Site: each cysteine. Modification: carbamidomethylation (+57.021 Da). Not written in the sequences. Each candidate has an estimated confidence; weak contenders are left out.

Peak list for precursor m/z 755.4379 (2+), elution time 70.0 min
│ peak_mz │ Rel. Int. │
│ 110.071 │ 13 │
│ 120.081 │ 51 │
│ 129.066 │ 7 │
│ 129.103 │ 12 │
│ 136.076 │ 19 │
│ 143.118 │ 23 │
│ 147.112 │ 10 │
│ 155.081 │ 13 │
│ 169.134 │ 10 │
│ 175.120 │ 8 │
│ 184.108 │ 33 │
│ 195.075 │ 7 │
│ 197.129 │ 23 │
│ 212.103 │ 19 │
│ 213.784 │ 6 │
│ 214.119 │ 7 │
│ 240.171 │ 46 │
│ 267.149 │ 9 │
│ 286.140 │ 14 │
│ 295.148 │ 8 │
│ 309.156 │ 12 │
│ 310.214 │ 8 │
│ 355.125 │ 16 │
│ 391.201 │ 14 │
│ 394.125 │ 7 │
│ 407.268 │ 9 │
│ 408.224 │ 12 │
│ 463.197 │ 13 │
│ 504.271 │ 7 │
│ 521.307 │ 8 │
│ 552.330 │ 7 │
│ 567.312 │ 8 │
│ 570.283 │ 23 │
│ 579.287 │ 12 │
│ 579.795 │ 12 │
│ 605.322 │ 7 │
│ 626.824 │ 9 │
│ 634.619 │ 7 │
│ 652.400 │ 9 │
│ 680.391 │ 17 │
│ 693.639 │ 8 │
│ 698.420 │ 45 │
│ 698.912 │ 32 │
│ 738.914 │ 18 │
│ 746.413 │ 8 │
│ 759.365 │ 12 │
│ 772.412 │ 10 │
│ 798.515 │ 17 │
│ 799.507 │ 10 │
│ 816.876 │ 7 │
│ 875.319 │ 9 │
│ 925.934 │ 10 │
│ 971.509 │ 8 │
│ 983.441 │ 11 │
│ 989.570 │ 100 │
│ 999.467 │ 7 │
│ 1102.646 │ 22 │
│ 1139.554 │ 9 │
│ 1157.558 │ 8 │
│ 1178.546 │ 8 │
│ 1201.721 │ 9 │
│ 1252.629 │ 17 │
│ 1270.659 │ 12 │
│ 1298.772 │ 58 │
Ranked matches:
1. NPPVIPVLQEIYK: secure, 99%
Elemental formula: C72H116N16O19; Calculated mass: 1508.8603 Da; Share of listed intensity explained: 40%; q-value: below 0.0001; Source protein: Terminal uridylyltransferase 7 (TUT7, Q5VYS8); Location: 1185-1197; Organism: Homo sapiens
Marked peaks:
m/z 147.112: y1
m/z 989.570: y8
m/z 1102.646: y9
m/z 1201.721: y10
m/z 1298.772: y11
m/z 698.420: y12^2
m/z 212.103: b2
m/z 309.156: b3
m/z 408.224: b4
m/z 521.307: b5
m/z 129.103: y1-18
m/z 195.075: b2-17
m/z 391.201: b4-17
m/z 184.108: a2
m/z 310.214: PVI internal
m/z 407.268: PPVI internal
m/z 567.312: PVLQE internal
m/z 136.076: Y immonium

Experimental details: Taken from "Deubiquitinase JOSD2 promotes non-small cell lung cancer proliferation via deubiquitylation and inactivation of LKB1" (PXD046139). The sample was obtained from Homo sapiens. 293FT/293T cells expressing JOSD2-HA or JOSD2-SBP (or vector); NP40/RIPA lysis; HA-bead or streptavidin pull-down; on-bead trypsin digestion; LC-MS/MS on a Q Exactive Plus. Conditions of this sample: material: cell lysate affinity pull-down. Enzymatic digestion was performed using trypsin. The fragmentation method was HCD, and the measurements were made on Q Exactive Plus.